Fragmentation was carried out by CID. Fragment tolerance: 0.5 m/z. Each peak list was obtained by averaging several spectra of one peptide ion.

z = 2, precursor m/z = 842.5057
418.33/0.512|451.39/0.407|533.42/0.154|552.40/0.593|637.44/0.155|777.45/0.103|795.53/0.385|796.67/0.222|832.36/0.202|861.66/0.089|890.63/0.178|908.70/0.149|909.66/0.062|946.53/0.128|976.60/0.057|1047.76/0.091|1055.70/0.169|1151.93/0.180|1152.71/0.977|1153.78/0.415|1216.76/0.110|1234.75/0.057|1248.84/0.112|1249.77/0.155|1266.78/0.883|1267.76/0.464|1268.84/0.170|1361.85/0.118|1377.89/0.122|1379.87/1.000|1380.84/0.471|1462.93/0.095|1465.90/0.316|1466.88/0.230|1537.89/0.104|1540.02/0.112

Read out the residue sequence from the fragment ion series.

Precursor: m/z 842.5057; charge: 2+; neutral mass: 1682.997 Da.

y ladder as read from the C-terminus, with water plus a proton (19.018) as the base:
y1 451.39: +432.37 = K(+304.21)
y2 637.44: +186.05 = W
y4 795.53: +158.09 = possibly A + S, or G + T
y5 908.70: +113.17 = L/I
y6 1055.70: +147.00 = F
y7 1152.71: +97.01 = P
y8 1266.78: +114.07 = N
Mass difference, last y ion to MH+: 417.22 = L/I with the terminal +304.21

b ladder (N-terminus first), start = proton (1.007):
b1 418.33: +417.32 = L/I with the terminal +304.21
b(n) 946.53: +528.20 = an open gap
b(n) 1047.76: +101.23 = T
Last b ion to whole peptide (MH+, less water): 618.23 = possibly K(+304.21) + W

From b 946.53, y 795.53 and the neutral mass: 57.05 = G

Result: [+304.2054]-INPFLGTWK[+304.2054], 1682.997 Da (calculated). The mass differences alone cannot distinguish L from I.

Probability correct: 99%
Explained peaks:
- 418.33: b1
- 451.39: y1
- 637.44: y2
- 777.45: y4-H2O
- 795.53: y4
- 796.67: y4 13C
- 890.63: y5-H2O
- 908.70: y5
- 909.66: y5 13C
- 946.53: b6
- 1047.76: b7
- 1055.70: y6
- 1152.71: y7
- 1153.78: y7 13C
- 1216.76: b8-NH3
- 1248.84: y8-H2O
- 1249.77: y8-NH3
- 1266.78: y8
- 1267.76: y8 13C